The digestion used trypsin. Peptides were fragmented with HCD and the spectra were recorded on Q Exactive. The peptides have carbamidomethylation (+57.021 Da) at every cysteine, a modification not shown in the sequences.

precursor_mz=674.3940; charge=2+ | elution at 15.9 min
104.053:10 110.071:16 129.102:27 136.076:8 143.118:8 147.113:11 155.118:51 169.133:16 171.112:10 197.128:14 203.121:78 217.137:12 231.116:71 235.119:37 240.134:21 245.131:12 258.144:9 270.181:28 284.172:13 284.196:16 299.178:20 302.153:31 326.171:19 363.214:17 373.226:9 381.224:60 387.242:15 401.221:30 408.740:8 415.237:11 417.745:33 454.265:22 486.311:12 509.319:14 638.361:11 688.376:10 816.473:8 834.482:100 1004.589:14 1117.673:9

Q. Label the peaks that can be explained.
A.
m/z 834.482: y7
m/z 203.121: a2
m/z 231.116: b2
m/z 381.224: y3
m/z 235.119: int. PH
m/z 417.745: y7++
m/z 302.153: int. MLG
m/z 401.221: b4
m/z 129.102: y1-H2O
m/z 454.265: int. PVEK
m/z 240.134: int. EK-H2O
m/z 326.171: int. PVE
m/z 363.214: y3-H2O
m/z 110.071: immonium H
m/z 284.196: int. LGL
m/z 169.133: int. PV-CO
m/z 197.128: int. PV
m/z 509.319: y4
m/z 1004.589: y9
m/z 284.172: y2
m/z 245.131: int. ML
m/z 217.137: int. ML-CO
m/z 638.361: y5
m/z 415.237: int. MLGL
m/z 147.113: y1
m/z 688.376: int. PVEKPH
m/z 171.112: int. LG
m/z 104.053: immonium M
m/z 1117.673: y10
m/z 258.144: int. EK
m/z 373.226: a4
m/z 143.118: int. LG-CO
m/z 816.473: y7-H2O
m/z 408.740: y7-H2O++

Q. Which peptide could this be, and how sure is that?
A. VMLGLPVEKPHK
Confidence: almost certain
Lower-ranked matches: none in contention

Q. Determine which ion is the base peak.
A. What appears at m/z 834.482 is y7, namely the last 7 residues (PVEKPHK), charge 1+.